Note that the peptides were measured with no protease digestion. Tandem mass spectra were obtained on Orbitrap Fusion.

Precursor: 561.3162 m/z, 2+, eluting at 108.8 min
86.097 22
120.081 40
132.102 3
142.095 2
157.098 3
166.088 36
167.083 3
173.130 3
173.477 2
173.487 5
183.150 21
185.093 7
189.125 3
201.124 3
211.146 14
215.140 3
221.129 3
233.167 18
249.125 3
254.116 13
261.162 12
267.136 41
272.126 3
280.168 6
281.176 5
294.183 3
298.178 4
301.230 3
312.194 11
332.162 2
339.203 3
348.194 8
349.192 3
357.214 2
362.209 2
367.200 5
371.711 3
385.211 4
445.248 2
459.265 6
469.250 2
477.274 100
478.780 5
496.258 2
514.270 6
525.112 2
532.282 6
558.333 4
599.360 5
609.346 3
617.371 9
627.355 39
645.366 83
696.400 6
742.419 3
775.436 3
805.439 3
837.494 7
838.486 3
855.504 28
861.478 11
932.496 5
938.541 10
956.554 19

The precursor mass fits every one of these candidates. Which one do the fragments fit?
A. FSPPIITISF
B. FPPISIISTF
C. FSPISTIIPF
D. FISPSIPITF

Option: D; peptide: FISPSIPITF. Matched b and y ions per candidate: 3 for A, 4 for B, 5 for C and 12 for D.

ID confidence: high
Annotation:
- y1+, 166.088
- y2+, 267.136
- y4+, 477.274
- y8+, 861.478
- b2+, 261.162
- b3+, 348.194
- b4+, 445.248
- b5+, 532.282
- b6+, 645.366
- b7+, 742.419
- b8+, 855.504
- b9+, 956.554
- y2-H2O+, 249.125
- y3-H2O+, 362.209
- y4-H2O+, 459.265
- b5-H2O+, 514.270
- b6-H2O+, 627.355
- b8-H2O+, 837.494
- b9-H2O+, 938.541
- a2+, 233.167
- a6+, 617.371
- internal SP-CO, 157.098
- internal SP-H2O, 167.083
- internal IS-CO, 173.130
- internal IP-CO, 183.150
- internal SP, 185.093
- internal IS, 201.124
- internal IP, 211.146
- internal IT, 215.140
- internal SPS-H2O, 254.116
- internal SPS, 272.126
- internal ISP-H2O, 280.168
- internal PIT-H2O, 294.183
- internal ISP, 298.178
- internal PIT, 312.194
- internal ISPS, 385.211
- imm. L/I, 86.097
- imm. F, 120.081